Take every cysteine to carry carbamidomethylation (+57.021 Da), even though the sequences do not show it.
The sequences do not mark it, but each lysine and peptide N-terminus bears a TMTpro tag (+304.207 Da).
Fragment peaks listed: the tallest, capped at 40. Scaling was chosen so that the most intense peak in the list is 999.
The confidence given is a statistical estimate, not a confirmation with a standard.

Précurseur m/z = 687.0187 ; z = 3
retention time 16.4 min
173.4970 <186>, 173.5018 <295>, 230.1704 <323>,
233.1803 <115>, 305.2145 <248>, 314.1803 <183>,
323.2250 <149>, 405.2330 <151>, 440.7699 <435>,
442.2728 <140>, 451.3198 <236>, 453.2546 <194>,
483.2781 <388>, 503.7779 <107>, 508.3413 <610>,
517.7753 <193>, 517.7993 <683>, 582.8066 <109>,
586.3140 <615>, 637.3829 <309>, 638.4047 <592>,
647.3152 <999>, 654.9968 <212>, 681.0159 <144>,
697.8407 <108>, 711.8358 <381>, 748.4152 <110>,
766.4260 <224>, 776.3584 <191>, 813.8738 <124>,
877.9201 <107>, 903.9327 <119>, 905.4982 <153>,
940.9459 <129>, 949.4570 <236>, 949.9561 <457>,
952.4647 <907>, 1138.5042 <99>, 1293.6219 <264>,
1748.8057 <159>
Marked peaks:
m/z 451.3198: y1 +K
m/z 508.3413: y2 +G
m/z 637.3829: y3 +E
m/z 766.4260: y4 +E
m/z 905.4982: b5
m/z 453.2546: b5^2
m/z 517.7753: b6^2 +E
m/z 1293.6219: b9 +SGD
m/z 647.3152: b9^2
m/z 711.8358: b10^2 +E
m/z 776.3584: b11^2 +E
m/z 748.4152: y4-18
m/z 681.0159: p-18^3
m/z 305.2145: tag ion
First choice: RVESEESGDEEGK
Assignment confidence: confident
Molecular formula: C72[13C]14H141N19[15N]4O34
Cleavages seen: 6 of 12

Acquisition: In terms of species, the sample is from Rattus norvegicus. Digestion of the proteins employed trypsin. Mass spectrometer: Orbitrap Fusion. Fragmentation method: HCD.